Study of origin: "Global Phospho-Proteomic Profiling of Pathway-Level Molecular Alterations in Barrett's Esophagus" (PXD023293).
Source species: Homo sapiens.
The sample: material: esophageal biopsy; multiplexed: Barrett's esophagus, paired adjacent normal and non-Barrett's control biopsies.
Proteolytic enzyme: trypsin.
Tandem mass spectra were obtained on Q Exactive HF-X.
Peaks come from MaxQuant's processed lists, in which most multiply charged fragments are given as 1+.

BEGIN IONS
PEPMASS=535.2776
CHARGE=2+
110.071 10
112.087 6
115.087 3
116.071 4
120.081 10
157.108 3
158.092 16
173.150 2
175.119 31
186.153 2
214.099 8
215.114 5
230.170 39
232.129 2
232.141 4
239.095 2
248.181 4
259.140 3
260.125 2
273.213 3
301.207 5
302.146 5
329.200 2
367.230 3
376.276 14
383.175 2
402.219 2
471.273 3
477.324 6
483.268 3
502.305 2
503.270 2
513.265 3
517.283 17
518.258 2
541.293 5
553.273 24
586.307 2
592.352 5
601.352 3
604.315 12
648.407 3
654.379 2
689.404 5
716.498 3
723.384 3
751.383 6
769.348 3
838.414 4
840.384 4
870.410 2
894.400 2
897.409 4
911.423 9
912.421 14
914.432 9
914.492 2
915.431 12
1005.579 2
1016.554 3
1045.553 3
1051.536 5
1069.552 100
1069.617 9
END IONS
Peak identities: y1+ +R = 175.119 | y2+ +G = 232.141 | y5+ +SFS = 553.273 | y7+ +TD = 769.348 | b1+ +[TMT6plex]-A = 301.207 | b3+ +TD = 517.283 | b4+ +S = 604.315 | b5+ +F = 751.383 | b6+ +S = 838.414 | y1-H2O+ = 157.108 | y1-NH3+ = 158.092 | y2-NH3+ = 215.114 | y3-NH3+ = 302.146 | b4-H2O+ = 586.307 | a1+ = 273.213 | a5+ = 723.384 | parent+ = 1069.552 | imm. R-NH3 = 112.087 | imm. F = 120.081 | tag ion = 230.170
Peptide candidates: {"[TMT6plex]-ATDSFSGR": 0.98}
Mods: a TMT 6/10/11-plex tag on the N-terminus
Elemental formula: C42[13C]4H73N12[15N]O16
Monoisotopic mass: 1068.5403 Da
Mass error: +0.3 ppm
Bond coverage: 6 of 7
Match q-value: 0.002
Protein's organism: Homo sapiens
Order taken from the database: T2-D3